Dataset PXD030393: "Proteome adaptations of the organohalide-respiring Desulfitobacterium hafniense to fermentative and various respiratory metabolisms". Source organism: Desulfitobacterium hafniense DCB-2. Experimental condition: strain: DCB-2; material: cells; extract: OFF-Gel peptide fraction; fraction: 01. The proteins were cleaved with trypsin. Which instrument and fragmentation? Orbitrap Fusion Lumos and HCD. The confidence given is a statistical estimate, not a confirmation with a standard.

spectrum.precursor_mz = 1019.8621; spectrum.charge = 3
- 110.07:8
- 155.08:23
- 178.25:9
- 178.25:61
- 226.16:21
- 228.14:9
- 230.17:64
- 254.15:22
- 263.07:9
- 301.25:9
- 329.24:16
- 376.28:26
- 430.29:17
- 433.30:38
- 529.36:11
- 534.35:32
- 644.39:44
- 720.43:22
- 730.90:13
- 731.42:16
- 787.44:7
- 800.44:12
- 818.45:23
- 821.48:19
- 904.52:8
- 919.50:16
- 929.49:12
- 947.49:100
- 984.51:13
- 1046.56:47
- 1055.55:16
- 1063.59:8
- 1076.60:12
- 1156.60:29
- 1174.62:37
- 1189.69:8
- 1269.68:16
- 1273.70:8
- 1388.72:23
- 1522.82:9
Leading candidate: [TMT6plex]-VTVDSSEVQVDM[Oxidation]PGVITAM[Dioxidation]TWTGK[TMT6plex] 0.60 / [TMT6plex]-VTVDSSEVQVDMP[Oxidation]GVITAM[Dioxidation]TWTGK[TMT6plex] 0.25
The fragments leave the site open.
Protein's organism: Desulfitobacterium hafniense
Annotation (top candidate): 155.08 int PG, 228.14 int VQ, 230.17 cleaved tag, 254.15 int PGV, 263.07 int DM[Oxidation], 301.25 a1, 329.24 b1, 376.28 y1, 430.29 b2, 433.30 y2, 529.36 b3, 534.35 y3, 644.39 b4, 720.43 y4, 731.42 b5, 800.44 b6-H2O, 818.45 b6, 821.48 y5, 919.50 a7, 929.49 b7-H2O, 947.49 b7, 984.51 y6, 1046.56 b8, 1055.55 y7, 1156.60 y8, 1174.62 b9, 1269.68 y9, 1273.70 b10, 1388.72 b11, 1522.82 y12